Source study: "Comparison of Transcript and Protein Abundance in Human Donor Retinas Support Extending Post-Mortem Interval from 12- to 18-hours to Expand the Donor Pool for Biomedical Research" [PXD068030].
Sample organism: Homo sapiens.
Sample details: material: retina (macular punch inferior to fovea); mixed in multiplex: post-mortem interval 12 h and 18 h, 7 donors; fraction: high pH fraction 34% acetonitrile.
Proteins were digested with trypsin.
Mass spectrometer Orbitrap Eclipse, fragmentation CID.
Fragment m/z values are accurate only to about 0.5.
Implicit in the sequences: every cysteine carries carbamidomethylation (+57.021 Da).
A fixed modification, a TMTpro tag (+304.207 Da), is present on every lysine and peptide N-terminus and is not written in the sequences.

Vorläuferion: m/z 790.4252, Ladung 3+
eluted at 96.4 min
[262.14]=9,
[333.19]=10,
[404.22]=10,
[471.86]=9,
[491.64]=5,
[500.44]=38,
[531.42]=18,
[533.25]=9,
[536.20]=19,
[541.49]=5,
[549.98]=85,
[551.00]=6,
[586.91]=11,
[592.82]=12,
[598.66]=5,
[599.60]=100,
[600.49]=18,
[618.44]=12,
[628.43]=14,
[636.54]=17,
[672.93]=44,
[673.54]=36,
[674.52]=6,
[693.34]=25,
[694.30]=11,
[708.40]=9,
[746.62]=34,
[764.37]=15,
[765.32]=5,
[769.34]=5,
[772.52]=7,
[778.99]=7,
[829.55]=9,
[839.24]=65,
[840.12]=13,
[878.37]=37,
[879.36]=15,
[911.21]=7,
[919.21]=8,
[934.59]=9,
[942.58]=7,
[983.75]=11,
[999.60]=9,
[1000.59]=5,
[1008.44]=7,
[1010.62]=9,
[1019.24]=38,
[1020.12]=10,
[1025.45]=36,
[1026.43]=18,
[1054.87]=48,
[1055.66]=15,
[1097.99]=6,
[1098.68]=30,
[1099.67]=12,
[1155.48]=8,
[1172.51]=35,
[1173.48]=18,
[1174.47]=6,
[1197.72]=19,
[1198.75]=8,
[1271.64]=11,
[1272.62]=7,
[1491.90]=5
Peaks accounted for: 262.14 (y_2); 333.19 (y_3); 404.22 (y_4); 471.86 (b_6(2+)); 500.44 (b_7(2+)); 531.42 (b_2); 533.25 (y_5); 549.98 (b_8(2+)); 586.91 (y_10(2+)); 599.60 (b_9(2+)); 618.44 (b_3); 636.54 (y_11(2+)); 672.93 (b_10(2+)); 693.34 (y_6); 694.30 (y_6 iso1); 746.62 (b_11(2+)); 764.37 (y_7); 765.32 (y_7 iso1); 829.55 (b_5); 839.24 (b_13(2+)); 878.37 (y_8); 879.36 (y_8 iso1); 919.21 (b_14(2+)); 942.58 (b_6); 983.75 (b_15(2+)); 999.60 (b_7); 1000.59 (b_7 iso1); 1008.44 (y_9-NH3); 1019.24 (b_16(2+)); 1025.45 (y_9); 1026.43 (y_9 iso1); 1054.87 (b_17(2+)); 1097.99 (b_18(2+)); 1098.68 (b_8); 1099.67 (b_8 iso1); 1155.48 (y_10-NH3); 1172.51 (y_10); 1173.48 (y_10 iso1); 1197.72 (b_9); 1198.75 (b_9 iso1); 1271.64 (y_11); 1272.62 (y_11 iso1); 1491.90 (b_11)
Candidate: LISPNLGVVFFNACEAASR [99%]
PTMs: only the fixed ones
Molecular formula: C100[13C]7H170N26[15N]2O30S
Monoisotopic mass: 2368.2534 Da
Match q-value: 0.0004
Precursor neutral mass: 2368.254 Da
Stretches of unproven order: L1-I2, P4-N5